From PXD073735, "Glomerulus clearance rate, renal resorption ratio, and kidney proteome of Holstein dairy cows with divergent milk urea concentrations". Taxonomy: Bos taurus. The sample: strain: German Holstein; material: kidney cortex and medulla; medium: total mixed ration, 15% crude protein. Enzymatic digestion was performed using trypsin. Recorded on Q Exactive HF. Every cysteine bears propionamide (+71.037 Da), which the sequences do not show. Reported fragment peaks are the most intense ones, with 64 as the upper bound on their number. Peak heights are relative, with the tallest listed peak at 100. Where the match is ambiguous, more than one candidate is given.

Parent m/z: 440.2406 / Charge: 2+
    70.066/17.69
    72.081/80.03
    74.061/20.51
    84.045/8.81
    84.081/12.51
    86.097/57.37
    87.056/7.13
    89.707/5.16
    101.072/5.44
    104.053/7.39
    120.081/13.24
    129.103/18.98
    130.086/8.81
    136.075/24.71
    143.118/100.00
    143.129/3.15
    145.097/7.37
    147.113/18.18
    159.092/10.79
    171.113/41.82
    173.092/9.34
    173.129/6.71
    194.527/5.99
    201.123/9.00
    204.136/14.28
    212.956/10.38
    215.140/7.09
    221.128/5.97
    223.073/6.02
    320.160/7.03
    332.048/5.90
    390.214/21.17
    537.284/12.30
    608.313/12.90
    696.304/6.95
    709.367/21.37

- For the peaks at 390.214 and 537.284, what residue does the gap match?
  For a gap of 147.070, the match is phenylalanine (F), with residue mass 147.068.

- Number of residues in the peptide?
  8 residues.

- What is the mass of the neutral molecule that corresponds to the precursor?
  With 1.00728 as the proton mass, (m/z − 1.00728) × 2 = 878.467 Da.

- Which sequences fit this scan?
  AVTAFWGK, 0.99

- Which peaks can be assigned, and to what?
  {"72.081": "imm(V)", "74.061": "imm(T)", "84.081": "imm(K-NH3)", "120.081": "imm(F)", "129.103": "y1-H2O+", "130.086": "y1-NH3+", "143.118": "a2+", "145.097": "internal-TA-CO", "147.113": "y1+", "159.092": "imm(W)", "171.113": "b2+", "173.092": "internal-TA", "173.129": "internal-VT-CO", "201.123": "internal-VT", "204.136": "y2+", "320.160": "internal-TAF", "390.214": "y3+", "537.284": "y4+", "709.367": "y6+"}